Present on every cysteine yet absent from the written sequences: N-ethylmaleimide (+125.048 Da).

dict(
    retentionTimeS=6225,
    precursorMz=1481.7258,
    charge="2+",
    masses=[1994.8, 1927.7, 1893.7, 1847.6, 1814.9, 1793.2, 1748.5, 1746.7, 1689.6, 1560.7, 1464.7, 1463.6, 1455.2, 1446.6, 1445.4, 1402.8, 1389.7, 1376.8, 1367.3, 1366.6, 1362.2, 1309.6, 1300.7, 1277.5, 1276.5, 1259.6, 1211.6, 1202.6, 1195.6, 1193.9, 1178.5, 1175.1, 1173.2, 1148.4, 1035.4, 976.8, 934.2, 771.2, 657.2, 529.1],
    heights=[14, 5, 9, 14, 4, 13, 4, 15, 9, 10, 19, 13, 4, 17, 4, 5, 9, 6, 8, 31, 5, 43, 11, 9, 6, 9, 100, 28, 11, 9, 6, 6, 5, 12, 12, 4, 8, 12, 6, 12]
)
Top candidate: MVNPVPQTTFTGENGLQLTYNGAPMPGK
How sure: confident, 99%
Explained intensity: 74% | Bond coverage: 17 of 27 | Stretches of unproven order: M1-V2, P4-V5, P6-T9, G22-A23, P24-K28
Peak assignments: y5 (529.1) | y7 +GA (657.2) | y8 +N (771.2) | y9 +Y (934.2) | y10 +T (1035.4) | y11 +L (1148.4) | y12 +Q (1276.5) | y13 +L (1389.7) | y14 +G (1446.6) | y15 +N (1560.7) | y16 +E (1689.6) | y17 +G (1746.7) | y18 +T (1847.6) | y19 +F (1994.8) | y23++ (1211.6) | y25++ +PV (1309.6) | y26++ +N (1366.6) | b13 (1402.8) | b17 (1814.9) | b18 +L (1927.7) | y12-NH3 (1259.6) | y23-H2O++ (1202.6) | y25-H2O++ (1300.7)

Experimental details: The protein sample was treated with trypsin for digestion. Instrument: Orbitrap Fusion Lumos; fragmentation: CID. Fragments were measured at unit resolution, so match them within 0.5 m/z.